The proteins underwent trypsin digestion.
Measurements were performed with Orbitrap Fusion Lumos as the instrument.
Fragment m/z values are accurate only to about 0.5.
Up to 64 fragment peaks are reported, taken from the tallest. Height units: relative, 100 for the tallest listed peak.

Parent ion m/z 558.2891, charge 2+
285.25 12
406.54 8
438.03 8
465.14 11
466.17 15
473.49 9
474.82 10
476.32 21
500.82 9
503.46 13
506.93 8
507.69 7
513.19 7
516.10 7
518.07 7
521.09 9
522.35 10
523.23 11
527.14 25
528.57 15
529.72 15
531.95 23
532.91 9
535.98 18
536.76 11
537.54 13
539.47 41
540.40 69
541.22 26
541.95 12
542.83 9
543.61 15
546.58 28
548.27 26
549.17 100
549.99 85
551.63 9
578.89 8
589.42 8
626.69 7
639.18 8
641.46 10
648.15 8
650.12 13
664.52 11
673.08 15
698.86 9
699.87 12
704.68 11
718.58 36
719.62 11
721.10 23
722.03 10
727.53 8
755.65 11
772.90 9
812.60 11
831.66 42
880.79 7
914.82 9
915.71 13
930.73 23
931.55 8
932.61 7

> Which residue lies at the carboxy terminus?
Arginine, symbol R.

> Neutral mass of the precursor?
1114.564 Da, which is the difference m/z − 1.00728 multiplied by 2.

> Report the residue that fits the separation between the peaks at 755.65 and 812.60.
With a residue mass of 57.02, glycine (G) matches the gap of 56.95.

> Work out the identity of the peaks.
476.32: y4
589.42: y5
718.58: y6
831.66: y7
930.73: y8
466.17: y8^2+
285.25: b3
755.65: b7
812.60: b8
549.17: precursor-H2O^2+
719.62: y6 isotope
931.55: y8 isotope

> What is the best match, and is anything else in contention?
GQVLEIDGER
Confidence: 99%
Could also be: none found

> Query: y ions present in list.
y4, y5, y6, y7 and y8.

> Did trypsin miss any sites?
No, none.

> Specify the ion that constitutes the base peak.
For m/z 549.17, the assignment is precursor-H2O^2+: the whole peptide after loss of water.

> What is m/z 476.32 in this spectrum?
m/z 476.32 represents y4, namely the last 4 residues (DGER), charge 1+.